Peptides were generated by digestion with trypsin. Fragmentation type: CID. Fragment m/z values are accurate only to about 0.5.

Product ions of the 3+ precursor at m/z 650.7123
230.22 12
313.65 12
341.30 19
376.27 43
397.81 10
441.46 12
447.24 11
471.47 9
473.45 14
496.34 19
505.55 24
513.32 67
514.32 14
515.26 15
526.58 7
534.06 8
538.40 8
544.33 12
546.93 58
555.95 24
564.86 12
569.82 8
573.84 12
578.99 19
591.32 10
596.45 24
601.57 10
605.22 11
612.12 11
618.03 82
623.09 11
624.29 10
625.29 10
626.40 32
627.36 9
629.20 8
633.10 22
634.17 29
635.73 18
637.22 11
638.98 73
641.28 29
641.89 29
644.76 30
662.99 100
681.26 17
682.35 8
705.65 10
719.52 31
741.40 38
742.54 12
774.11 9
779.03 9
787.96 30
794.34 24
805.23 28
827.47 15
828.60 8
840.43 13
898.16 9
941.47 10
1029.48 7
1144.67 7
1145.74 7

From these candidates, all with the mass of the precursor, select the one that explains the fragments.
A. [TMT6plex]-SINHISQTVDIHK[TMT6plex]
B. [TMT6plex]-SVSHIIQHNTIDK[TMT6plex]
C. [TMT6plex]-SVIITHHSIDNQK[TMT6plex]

A.

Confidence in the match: 99%
Peak labels:
* 662.99 = b10++
* 513.32 = y2+
* 546.93 = b8-H2O++
* 376.27 = y1+
* 741.40 = y4+
* 626.40 = y3+
* 719.52 = b11++
* 787.96 = b12++
* 644.76 = precursor-H2O+++
* 794.34 = b5+
* 555.95 = b8++
* 596.45 = b9-H2O++
* 505.55 = b7++
* 578.99 = y8++
* 341.30 = b4++
* 496.34 = b7-H2O++ or y2-NH3+
* 681.26 = b4+
* 514.32 = y2+ isotope
* 840.43 = y5+
* 441.46 = b6++
* 544.33 = b3+
* 313.65 = y3++
* 742.54 = y4+ isotope
* 605.22 = b9++
* 397.81 = b5++
* 941.47 = y6+
* 627.36 = y3+ isotope
* 779.03 = b12-H2O++
* 471.47 = y6++
* 682.35 = b4+ isotope
* 569.82 = y8-H2O++